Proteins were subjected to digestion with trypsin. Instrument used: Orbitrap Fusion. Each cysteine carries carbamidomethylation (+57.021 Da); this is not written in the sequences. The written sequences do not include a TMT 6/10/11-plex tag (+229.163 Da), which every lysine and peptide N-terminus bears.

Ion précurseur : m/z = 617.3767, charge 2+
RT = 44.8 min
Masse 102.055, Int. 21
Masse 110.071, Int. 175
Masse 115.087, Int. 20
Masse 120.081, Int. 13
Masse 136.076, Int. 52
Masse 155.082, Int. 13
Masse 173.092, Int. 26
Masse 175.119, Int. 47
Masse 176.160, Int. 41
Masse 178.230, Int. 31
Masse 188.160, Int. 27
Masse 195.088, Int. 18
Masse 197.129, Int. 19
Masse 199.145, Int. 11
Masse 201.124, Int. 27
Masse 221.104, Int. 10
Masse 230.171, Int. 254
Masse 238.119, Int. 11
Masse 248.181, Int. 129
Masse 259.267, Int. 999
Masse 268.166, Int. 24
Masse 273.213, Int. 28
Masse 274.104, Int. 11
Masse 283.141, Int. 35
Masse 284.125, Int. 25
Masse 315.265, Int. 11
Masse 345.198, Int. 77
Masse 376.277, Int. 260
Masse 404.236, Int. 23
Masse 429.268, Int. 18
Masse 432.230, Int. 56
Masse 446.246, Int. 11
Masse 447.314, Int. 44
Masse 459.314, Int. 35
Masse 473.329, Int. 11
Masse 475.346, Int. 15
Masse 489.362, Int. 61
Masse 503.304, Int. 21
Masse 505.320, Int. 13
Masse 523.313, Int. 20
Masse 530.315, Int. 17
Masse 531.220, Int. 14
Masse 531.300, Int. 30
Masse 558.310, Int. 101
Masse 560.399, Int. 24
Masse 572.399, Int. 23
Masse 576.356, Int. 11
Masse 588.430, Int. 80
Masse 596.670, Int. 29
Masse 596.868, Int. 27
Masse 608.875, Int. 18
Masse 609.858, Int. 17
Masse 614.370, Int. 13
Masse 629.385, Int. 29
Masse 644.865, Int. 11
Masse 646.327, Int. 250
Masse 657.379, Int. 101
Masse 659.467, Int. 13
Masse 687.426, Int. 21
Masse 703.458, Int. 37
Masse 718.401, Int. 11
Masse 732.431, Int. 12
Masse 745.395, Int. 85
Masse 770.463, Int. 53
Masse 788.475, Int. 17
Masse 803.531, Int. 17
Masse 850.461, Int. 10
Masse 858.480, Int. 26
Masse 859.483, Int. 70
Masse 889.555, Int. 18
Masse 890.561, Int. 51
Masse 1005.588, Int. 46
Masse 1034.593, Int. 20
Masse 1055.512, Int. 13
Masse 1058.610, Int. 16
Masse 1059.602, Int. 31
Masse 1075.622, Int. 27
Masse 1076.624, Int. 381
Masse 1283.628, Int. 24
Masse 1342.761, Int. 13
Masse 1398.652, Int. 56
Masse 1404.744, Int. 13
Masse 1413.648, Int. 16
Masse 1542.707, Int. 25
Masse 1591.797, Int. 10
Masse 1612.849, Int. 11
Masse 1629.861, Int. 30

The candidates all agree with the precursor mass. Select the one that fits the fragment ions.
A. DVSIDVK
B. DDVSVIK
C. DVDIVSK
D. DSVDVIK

DSVDVIK, candidate D. Ion matches (b and y): 7 for A, 8 for B, 4 for C and 11 for D.

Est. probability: 99%
Ions assigned: 376.28: y_1, 230.17: intact tag, 646.33: b_4, 745.40: b_5, 588.43: y_3, 345.20: b_1, 489.36: y_2, 432.23: b_2, 703.46: y_4, 531.30: b_3, 858.48: b_6, 404.24: a_2, 503.30: a_3, 889.56: y_6